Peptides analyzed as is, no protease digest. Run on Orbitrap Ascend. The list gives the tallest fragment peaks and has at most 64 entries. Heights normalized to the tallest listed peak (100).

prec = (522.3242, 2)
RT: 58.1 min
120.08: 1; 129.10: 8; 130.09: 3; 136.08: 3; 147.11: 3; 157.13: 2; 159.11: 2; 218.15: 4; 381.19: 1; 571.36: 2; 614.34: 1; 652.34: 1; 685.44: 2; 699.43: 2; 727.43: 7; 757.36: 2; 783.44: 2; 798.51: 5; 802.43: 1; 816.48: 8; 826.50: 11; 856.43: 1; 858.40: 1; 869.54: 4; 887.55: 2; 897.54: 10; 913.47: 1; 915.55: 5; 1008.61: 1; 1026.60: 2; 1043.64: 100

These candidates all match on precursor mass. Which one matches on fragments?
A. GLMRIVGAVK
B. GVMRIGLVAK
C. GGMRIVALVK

Result: B, GVMRIGLVAK. b and y ions matched in the spectrum: 3 for A, 7 for B and 3 for C.

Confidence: very high
What each peak is:
1043.64 → precursor
826.50 → b8
897.54 → b9
129.10 → a2
727.43 → b7
798.51 → a8
869.54 → a9
218.15 → y2
147.11 → y1
130.09 → y1-NH3
699.43 → a7
887.55 → y8
614.34 → b6